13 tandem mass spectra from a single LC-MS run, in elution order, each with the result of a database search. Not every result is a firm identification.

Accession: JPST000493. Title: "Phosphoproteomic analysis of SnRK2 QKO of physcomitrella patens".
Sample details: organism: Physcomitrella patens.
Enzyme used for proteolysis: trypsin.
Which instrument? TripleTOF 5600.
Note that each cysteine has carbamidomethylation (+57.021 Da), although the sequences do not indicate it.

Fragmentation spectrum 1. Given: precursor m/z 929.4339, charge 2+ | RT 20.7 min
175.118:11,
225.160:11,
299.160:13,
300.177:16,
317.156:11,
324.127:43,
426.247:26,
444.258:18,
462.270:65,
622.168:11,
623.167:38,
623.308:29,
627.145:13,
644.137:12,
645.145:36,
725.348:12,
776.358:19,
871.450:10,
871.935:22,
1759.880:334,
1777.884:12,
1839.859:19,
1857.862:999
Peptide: NITAFAANAEQS[Phospho]ATGRR
Match confidence: speculative
Competing matches: NITAFAANAEQSAT[Phospho]GRR [speculative]; NIT[Phospho]AFAANAEQSATGRR [speculative]
The peaks do not settle the modification site.
Fragment matches for the first candidate: 175.118 y1 | 1857.862 parent

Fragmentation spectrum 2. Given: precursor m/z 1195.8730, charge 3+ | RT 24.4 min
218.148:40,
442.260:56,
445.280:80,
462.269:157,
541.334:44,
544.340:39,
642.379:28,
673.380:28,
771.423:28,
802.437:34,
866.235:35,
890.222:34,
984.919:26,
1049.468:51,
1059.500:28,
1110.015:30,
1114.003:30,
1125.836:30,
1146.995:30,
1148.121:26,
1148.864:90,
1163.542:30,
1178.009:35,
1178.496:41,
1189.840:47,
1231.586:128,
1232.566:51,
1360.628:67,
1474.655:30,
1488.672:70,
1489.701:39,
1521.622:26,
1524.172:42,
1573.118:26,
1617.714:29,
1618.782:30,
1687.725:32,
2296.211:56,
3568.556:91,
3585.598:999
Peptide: IVTGAVTEDS[Phospho]ESVDKNGSVEGAEGDEQEEVQVAK
Match confidence: speculative
Competing matches: IVTGAVTEDSES[Phospho]VDKNGSVEGAEGDEQEEVQVAK [speculative]; IVTGAVTEDSESVDKNGS[Phospho]VEGAEGDEQEEVQVAK [speculative]
The peaks do not settle the modification site.
Fragment matches for the first candidate: 218.148 y2 | 442.260 b5 | 445.280 y4 | 541.334 b6 | 544.340 y5 | 642.379 b7 | 673.380 y6 | 771.423 b8 | 802.437 y7 | 984.919 b19^2 | 1049.468 b20^2 | 1178.009 b23^2 | 1189.840 parent-H2O^3 | 1231.586 y11 | 1360.628 y12 | 1488.672 y14 | 1521.622 b29^2 | 1617.714 y15 | 3585.598 parent

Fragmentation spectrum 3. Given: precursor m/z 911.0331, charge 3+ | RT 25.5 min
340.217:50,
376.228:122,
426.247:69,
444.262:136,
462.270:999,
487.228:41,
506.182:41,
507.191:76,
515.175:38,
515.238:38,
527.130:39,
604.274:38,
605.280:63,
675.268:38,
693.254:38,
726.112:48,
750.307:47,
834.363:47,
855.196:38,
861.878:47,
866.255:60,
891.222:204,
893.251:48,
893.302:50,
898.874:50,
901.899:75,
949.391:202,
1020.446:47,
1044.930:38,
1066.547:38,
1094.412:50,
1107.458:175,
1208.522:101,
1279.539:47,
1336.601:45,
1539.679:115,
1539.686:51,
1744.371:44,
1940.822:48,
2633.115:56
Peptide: TNSSS[Phospho]SFGSEGAPYATSAGGMNDYHR
Match confidence: speculative
Competing matches: TNSS[Phospho]SSFGSEGAPYATSAGGMNDYHR [speculative]; TNS[Phospho]SSSFGSEGAPYATSAGGMNDYHR [speculative]; TNSSSS[Phospho]FGSEGAPYATSAGGMNDYHR [speculative]
The peaks do not settle the modification site.
Fragment matches for the first candidate: 750.307 b8-H3PO4 | 834.363 y16^2 | 898.874 y17^2 | 949.391 y8 | 1020.446 y9 | 1107.458 y10 | 1208.522 y11 | 1279.539 y12 | 1539.679 y14 | 1940.822 y19

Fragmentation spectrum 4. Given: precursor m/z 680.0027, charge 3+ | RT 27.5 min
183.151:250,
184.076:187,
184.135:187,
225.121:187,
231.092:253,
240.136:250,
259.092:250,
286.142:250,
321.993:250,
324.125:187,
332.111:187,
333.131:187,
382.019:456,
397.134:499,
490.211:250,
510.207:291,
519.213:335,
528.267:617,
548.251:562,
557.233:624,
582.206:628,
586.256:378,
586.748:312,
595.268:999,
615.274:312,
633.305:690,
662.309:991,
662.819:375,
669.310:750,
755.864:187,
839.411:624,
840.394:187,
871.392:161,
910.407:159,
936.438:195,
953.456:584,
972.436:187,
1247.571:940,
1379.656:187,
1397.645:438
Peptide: GVEEIISEDLNGLTEYEK
Match confidence: good
Competing matches: none close
Fragment matches: 286.142 b3 | 332.111 internal SED | 528.267 b5 | 669.310 y5 | 755.864 y13^2 | 839.411 y7 | 936.438 y8-NH3 | 953.456 y8 | 972.436 b9 | 1379.656 y12-H2O | 1397.645 y12

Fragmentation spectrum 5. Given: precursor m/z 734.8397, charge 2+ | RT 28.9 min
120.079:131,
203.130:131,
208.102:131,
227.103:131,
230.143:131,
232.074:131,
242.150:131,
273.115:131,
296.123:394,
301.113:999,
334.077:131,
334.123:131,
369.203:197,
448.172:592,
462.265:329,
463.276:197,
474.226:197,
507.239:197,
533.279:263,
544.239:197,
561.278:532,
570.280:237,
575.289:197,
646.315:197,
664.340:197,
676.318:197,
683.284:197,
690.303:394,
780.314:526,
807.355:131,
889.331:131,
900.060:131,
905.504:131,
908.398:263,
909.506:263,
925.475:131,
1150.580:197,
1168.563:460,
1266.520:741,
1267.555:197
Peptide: DGQFIKPSS[Phospho]PEIA
Match confidence: good
Competing matches: DGQFIKPS[Phospho]SPEIA [speculative]
The peaks do not settle the modification site.
Fragment matches for the first candidate: 120.079 F immonium | 227.103 internal PE | 273.115 a3 | 301.113 b3 | 462.265 y9-H3PO4^2 | 544.239 b5-NH3 | 561.278 b5 | 690.303 b12^2 | 780.314 y7 | 908.398 y8 | 1168.563 y10 | 1266.520 b11

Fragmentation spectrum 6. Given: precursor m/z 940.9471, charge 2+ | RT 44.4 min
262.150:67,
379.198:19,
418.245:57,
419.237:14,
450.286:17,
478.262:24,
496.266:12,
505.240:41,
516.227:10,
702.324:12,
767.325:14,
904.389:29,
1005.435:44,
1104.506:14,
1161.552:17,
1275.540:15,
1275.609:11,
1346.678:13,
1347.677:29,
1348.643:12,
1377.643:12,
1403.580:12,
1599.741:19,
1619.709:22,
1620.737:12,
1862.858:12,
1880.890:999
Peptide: [Gln->pyro-Glu]-QGLPVQNGVTHFDAGDSR
Match confidence: firm
Competing matches: none close
Fragment matches: 262.150 y2 | 379.198 b4 | 478.262 b5 | 505.240 y5 | 702.324 y13^2 | 767.325 y7 | 904.389 y8 | 1005.435 y9 | 1104.506 y10 | 1599.741 y15 | 1880.890 parent

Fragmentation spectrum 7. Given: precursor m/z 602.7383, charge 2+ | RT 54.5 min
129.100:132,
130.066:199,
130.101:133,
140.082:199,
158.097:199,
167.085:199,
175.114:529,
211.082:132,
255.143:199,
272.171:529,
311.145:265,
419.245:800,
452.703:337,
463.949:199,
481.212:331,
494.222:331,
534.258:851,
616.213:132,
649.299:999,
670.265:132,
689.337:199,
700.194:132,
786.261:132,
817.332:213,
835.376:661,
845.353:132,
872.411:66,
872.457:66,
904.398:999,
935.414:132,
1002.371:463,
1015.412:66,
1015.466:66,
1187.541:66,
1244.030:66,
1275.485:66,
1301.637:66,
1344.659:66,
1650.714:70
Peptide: TTS[Phospho]WDDFPR
Match confidence: firm
Competing matches: none close
Fragment matches: 255.143 y2-NH3 | 272.171 y2 | 419.245 y3 | 452.703 y7-H3PO4^2 | 534.258 y4 | 649.299 y5 | 835.376 y6 | 904.398 y7-H3PO4 | 1002.371 y7

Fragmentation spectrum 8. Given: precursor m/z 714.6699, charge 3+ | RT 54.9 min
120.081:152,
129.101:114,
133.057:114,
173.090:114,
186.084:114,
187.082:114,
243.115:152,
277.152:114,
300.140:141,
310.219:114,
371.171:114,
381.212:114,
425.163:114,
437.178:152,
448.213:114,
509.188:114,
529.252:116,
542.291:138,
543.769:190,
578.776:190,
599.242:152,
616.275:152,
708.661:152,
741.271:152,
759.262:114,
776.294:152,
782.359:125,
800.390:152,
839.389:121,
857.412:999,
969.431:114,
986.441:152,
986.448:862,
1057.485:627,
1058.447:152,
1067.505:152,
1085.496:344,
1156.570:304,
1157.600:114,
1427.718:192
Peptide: GSGTANQCPIVAEGSGQFSFK
Match confidence: good
Competing matches: none close
Fragment matches: 120.081 F immonium | 129.101 y1-H2O | 173.090 internal TA | 277.152 y2-NH3 | 371.171 internal CPI | 381.212 y3 | 529.252 y10^2 | 578.776 y11^2 | 599.242 b7-NH3 | 616.275 b7 | 708.661 parent-H2O^3 | 759.262 b8-NH3 | 776.294 b8 | 800.390 y7 | 839.389 y8-H2O | 857.412 y8 | 969.431 y9-NH3 | 986.441 b10 | 986.448 y9 | 1057.485 y10 | 1067.505 b11-H2O | 1085.496 b11 | 1156.570 y11

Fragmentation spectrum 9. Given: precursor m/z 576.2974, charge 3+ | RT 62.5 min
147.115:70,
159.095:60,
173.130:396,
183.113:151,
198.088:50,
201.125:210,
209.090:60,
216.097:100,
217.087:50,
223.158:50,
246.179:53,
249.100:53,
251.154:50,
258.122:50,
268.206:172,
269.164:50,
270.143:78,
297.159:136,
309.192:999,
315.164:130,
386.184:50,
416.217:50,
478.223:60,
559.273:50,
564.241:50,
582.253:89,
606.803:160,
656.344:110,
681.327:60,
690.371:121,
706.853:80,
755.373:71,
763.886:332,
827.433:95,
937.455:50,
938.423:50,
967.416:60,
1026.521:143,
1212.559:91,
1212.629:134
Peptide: SLNTVWAQHLSDEVK
Match confidence: firm
Competing matches: none close
Fragment matches: 147.115 y1 | 173.130 a2 | 183.113 b2-H2O | 198.088 internal NT-H2O | 201.125 b2 | 216.097 internal NT | 246.179 y2 | 297.159 b3-H2O | 315.164 b3 | 386.184 internal WAQ | 416.217 b4 | 559.273 y5-H2O | 606.803 y10^2 | 656.344 y11^2 | 690.371 y6 | 706.853 y12^2 | 755.373 b7-NH3 | 763.886 y13^2 | 827.433 y7 | 1026.521 y9

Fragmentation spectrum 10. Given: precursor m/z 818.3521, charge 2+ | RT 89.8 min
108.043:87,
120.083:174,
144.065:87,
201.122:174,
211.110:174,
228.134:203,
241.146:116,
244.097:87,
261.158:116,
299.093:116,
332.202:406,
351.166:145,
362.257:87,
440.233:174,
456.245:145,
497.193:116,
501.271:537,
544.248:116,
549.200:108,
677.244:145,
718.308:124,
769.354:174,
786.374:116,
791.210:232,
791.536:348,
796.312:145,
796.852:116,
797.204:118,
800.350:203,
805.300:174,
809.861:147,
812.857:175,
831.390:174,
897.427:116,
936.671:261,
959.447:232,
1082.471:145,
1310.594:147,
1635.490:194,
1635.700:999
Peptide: NLDIDM[Oxidation]IQQSYT[Phospho]V
Match confidence: fair
Competing matches: NLDIDM[Oxidation]IQQS[Phospho]YTV [speculative]; NLDIDM[Oxidation]IQQSY[Phospho]TV [speculative]
The peaks do not settle the modification site.
Fragment matches for the first candidate: 201.122 y2-H3PO4 | 211.110 b2-NH3 | 228.134 b2 | 456.245 b4 | 549.200 y4 | 718.308 b6 | 769.354 parent-H3PO4^2 | 831.390 b7 | 959.447 b8 | 1082.471 y9-H3PO4 | 1310.594 y11-H3PO4 | 1635.700 parent

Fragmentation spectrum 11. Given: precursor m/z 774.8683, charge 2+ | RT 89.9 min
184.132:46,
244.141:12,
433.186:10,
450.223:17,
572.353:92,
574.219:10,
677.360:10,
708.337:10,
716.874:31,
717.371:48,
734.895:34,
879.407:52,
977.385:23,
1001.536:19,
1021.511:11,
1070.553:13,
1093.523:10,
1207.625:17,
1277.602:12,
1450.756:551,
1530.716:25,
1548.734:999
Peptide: RSHS[Phospho]NISDGIQVR
Match confidence: good
Competing matches: none close
Fragment matches: 244.141 b2 | 450.223 b4-H3PO4 | 572.353 y5 | 677.360 b6-H3PO4 | 879.407 b8-H3PO4 | 977.385 b8 | 1001.536 y9 | 1070.553 y10-H3PO4 | 1207.625 y11-H3PO4 | 1548.734 parent

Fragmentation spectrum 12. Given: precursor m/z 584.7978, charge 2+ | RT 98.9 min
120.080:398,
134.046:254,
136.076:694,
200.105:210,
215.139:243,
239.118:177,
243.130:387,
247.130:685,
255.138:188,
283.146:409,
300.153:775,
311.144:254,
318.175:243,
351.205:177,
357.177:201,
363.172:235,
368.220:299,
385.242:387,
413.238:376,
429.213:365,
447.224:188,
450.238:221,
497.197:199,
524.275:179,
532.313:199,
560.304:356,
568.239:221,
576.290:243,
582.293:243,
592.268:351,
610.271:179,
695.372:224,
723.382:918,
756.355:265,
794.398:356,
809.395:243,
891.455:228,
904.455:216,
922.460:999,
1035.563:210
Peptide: IEGIFYAQLD
Match confidence: firm
Competing matches: none close
Fragment matches: 120.080 F immonium | 134.046 y1 | 136.076 Y immonium | 215.139 a2 | 243.130 b2 | 247.130 y2 | 300.153 b3 | 357.177 y3-H2O | 385.242 a4 | 413.238 b4 | 447.224 internal EGIF | 532.313 a5 | 560.304 b5 | 576.290 parent-NH3^2 | 592.268 y5-NH3 | 695.372 a6 | 723.382 b6 | 756.355 y6 | 794.398 b7 | 904.455 b8-H2O | 922.460 b8 | 1035.563 b9

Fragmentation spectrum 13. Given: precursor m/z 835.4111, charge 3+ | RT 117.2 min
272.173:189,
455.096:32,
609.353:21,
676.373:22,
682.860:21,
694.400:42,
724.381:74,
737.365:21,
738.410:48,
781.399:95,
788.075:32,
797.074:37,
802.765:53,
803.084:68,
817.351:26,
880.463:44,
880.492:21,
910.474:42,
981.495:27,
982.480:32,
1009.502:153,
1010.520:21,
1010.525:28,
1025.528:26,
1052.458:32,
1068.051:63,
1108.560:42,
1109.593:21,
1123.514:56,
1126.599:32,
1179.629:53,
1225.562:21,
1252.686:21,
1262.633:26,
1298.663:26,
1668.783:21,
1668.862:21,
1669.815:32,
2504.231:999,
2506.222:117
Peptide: RLAGPNDGVEVATTASEPAKTS[Phospho]PR
Match confidence: fair
Competing matches: RLAGPNDGVEVATTAS[Phospho]EPAKTSPR [speculative]
The peaks do not settle the modification site.
Fragment matches for the first candidate: 272.173 y2 | 609.353 b6 | 724.381 b7 | 781.399 b8 | 802.765 parent-H3PO4^3 | 880.463 b9 | 1009.502 b10 | 1025.528 y10-H3PO4 | 1052.458 y9 | 1068.051 b22-H3PO4^2 | 1108.560 b11 | 1123.514 y10 | 1126.599 y11-H3PO4 | 1179.629 b12 | 1262.633 b13-H2O | 1298.663 y13-H3PO4 | 2504.231 parent